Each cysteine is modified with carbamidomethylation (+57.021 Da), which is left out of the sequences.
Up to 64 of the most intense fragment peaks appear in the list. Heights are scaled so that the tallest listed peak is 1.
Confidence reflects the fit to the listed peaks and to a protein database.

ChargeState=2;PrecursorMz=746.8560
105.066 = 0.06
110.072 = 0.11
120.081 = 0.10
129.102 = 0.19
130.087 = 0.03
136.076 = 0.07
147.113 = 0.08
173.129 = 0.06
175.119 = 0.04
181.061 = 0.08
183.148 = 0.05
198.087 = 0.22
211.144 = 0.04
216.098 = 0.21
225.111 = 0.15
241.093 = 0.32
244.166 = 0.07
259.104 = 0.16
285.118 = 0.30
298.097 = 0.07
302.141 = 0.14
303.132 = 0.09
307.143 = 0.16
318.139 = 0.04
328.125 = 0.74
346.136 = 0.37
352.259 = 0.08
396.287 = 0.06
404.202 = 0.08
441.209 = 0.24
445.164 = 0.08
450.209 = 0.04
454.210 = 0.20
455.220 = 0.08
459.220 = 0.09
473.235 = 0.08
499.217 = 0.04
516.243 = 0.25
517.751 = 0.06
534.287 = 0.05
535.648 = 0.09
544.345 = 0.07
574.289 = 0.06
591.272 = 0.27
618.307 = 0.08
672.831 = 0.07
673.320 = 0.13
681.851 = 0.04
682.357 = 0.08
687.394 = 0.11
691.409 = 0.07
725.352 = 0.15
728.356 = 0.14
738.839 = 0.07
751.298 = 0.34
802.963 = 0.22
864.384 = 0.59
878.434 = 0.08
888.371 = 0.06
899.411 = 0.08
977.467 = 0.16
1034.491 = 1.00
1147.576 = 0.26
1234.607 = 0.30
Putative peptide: [+43.0058]-SQSLGIICHFCK, high
Chemical formula: C63H101N19O19S2; Error: +0.8 ppm; Share of listed intensity explained: 70%; Bonds covered: 10 of 11; Source protein: Zinc finger MYM-type protein 2 (ZMYM2, Q9UBW7); Protein positions: 577-588; Species: Homo sapiens
Fragment annotation:
* 110.07 = immonium H
* 120.08 = immonium F
* 129.10 = y1-H2O
* 130.09 = y1-NH3
* 147.11 = y1
* 198.09 = int QS-H2O
* 216.10 = int QS
* 241.09 = b2-H2O
* 259.10 = b2
* 298.10 = int CH
* 307.14 = y2
* 318.14 = a3
* 328.13 = b3-H2O
* 346.14 = b3
* 441.21 = b4-H2O
* 445.16 = int CHF
* 454.21 = y3
* 459.22 = b4
* 499.22 = b5-NH3
* 516.24 = b5
* 517.75 = y8(2+)
* 574.29 = y9(2+)
* 591.27 = y4
* 672.83 = y11-H2O(2+)
* 673.32 = y11-NH3(2+)
* 751.30 = y5
* 864.38 = y6
* 977.47 = y7
* 1034.49 = y8
* 1147.58 = y9
* 1234.61 = y10

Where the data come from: The biological material was derived from Homo sapiens. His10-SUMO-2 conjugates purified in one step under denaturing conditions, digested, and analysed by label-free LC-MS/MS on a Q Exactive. Proteins were cut into peptides with trypsin. The fragments were produced by HCD.